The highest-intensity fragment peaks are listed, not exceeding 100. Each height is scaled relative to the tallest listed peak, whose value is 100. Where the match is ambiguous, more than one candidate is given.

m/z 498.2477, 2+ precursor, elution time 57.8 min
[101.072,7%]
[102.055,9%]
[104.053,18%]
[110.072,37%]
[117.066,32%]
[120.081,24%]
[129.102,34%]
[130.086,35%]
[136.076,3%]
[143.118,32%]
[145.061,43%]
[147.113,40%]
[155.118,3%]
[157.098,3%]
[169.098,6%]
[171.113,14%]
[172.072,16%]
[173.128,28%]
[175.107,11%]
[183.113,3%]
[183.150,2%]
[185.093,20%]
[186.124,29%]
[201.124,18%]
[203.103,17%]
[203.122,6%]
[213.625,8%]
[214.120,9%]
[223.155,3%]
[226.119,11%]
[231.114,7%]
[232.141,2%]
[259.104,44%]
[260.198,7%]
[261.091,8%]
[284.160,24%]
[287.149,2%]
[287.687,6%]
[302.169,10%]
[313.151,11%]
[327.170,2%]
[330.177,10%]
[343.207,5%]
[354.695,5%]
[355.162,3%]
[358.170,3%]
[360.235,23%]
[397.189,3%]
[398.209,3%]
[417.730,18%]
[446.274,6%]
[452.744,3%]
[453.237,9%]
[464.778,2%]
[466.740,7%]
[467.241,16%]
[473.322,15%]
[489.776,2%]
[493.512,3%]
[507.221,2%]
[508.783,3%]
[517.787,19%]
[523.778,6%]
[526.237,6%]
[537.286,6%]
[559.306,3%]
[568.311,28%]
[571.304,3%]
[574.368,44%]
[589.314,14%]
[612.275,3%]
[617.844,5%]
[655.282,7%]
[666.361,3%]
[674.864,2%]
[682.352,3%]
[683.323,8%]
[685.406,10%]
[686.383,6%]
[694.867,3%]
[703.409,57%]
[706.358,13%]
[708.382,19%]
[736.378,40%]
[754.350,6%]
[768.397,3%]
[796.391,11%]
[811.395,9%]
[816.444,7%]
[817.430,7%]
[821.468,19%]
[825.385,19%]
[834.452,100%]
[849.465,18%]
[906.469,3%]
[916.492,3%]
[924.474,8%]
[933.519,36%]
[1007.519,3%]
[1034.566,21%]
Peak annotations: 147.113 y1, 397.189 y3, 526.237 y4, 655.282 y5, 754.350 y6, 825.385 y7, 171.113 b2, 129.102 y1-H2O, 130.086 y1-NH3, 143.118 a2, 102.055 immonium E, 120.081 immonium F
Putative peptide: AVAVEEFCK, fairly confident, 90%
PTMs: none | Formula: C44H70N10O14S | Theoretical neutral mass: 994.4794 Da | Precursor error: +1.5 ppm | Matched intensity: 17% | Backbone bonds with an ion: 6 of 8 | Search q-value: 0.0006 | From protein: Palmitoyl-protein thioesterase ABHD10, mitochondrial (Abhd10, Q6PE15) | Order not shown by the fragments: A1-V2, F7-C8
Apparently also in the isolation window: SGNVTTVMETIGRK (3+), giving 145.061 b2, 259.104 b3, 360.235 y3, 473.322 y4, 574.368 y5, 703.409 y6, 834.452 y7, 933.519 y8, 1034.566 y9

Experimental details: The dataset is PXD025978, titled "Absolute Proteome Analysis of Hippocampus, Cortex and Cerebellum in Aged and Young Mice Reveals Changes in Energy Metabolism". The material is from Mus musculus. Recorded for this sample: strain: C57BL/10J; extract: SDS lysate, MED FASP LysC and trypsin digest. Digestion was done with trypsin. MS/MS on Q Exactive HF, fragmentation by HCD.